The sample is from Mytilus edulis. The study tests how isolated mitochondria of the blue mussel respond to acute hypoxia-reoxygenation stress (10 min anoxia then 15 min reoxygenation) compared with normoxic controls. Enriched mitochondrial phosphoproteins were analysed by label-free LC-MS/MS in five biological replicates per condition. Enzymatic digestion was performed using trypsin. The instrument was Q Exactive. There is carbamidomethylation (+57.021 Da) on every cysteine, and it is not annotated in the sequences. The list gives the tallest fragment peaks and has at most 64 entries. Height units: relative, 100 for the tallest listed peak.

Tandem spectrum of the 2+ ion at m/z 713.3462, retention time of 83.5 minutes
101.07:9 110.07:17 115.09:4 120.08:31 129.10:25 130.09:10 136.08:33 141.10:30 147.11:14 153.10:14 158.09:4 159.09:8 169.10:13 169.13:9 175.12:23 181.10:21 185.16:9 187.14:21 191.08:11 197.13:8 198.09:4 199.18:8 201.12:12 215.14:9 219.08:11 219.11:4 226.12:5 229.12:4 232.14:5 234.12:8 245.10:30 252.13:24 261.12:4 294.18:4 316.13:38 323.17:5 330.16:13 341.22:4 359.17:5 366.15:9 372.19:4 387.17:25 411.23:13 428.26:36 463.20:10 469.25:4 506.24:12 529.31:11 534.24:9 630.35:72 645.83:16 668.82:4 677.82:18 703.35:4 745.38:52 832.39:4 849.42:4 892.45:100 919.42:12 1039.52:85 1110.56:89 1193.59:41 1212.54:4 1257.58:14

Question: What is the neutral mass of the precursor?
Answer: Applying (m/z − 1.00728) × 2 yields 1424.678 Da.

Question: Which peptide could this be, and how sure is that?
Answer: APM(ox)AFFDTTPVGR (0.99)

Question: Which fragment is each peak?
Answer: [(892.45, "y8"), (1110.56, "y10"), (1039.52, "y9"), (630.35, "y6"), (745.38, "y7"), (1193.59, "y11-CH4SO"), (316.13, "b3"), (428.26, "y4"), (120.08, "immonium F"), (245.10, "internal-PM(ox)"), (141.10, "a2"), (387.17, "b4"), (252.13, "b3-CH4SO"), (175.12, "y1"), (677.82, "y12 2+"), (645.83, "y12-CH4SO 2+"), (1257.58, "y11"), (411.23, "y4-NH3"), (169.10, "b2"), (506.24, "a5"), (219.08, "internal-M(ox)A"), (191.08, "internal-M(ox)A-CO"), (529.31, "y5"), (463.20, "internal-PM(ox)AF"), (169.13, "internal-PV-CO"), (534.24, "b5"), (366.15, "internal-M(ox)AF"), (197.13, "internal-PV"), (359.17, "a4"), (232.14, "y2"), (323.17, "b4-CH4SO"), (158.09, "y1-NH3"), (219.11, "internal-AF"), (668.82, "y12-H2O 2+")]